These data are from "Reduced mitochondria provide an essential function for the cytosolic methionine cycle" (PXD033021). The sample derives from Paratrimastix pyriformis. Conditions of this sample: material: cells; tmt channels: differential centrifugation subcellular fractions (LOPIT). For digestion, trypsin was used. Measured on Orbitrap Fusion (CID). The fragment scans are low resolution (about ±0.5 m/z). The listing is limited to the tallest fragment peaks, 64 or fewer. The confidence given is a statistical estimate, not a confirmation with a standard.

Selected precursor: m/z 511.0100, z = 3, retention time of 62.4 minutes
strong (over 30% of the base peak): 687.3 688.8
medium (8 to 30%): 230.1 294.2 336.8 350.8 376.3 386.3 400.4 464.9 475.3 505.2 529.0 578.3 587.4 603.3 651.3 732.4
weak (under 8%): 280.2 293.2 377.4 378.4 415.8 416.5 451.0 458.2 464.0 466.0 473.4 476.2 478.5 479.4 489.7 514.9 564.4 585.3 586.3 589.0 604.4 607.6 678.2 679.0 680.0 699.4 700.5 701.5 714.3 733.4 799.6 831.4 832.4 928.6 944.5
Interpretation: [TMT6plex]-K[TMT6plex]IVEQVK[TMT6plex] - 99%
Calculated mass: 1530.0113 Da | Intensity explained: 48% | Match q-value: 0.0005 | Protein: Vesicle-fusing ATPase (PAPYR_9960, A0ABQ8UCR1) | Protein's organism: Paratrimastix pyriformis | Measured neutral mass: 1530.008 Da | Order taken from the database: none
Annotation:
294.2 → b1++
350.8 → b2++
376.3 → y1
377.4 → y1 iso1
400.4 → b3++
464.9 → b4++
475.3 → y2
476.2 → y2 iso1
505.2 → precursor-H2O+++
529.0 → b5++
578.3 → b6++
586.3 → y3-NH3
587.4 → b1
603.3 → y3
604.4 → y3 iso1
732.4 → y4
733.4 → y4 iso1
831.4 → y5
832.4 → y5 iso1
928.6 → b4
944.5 → y6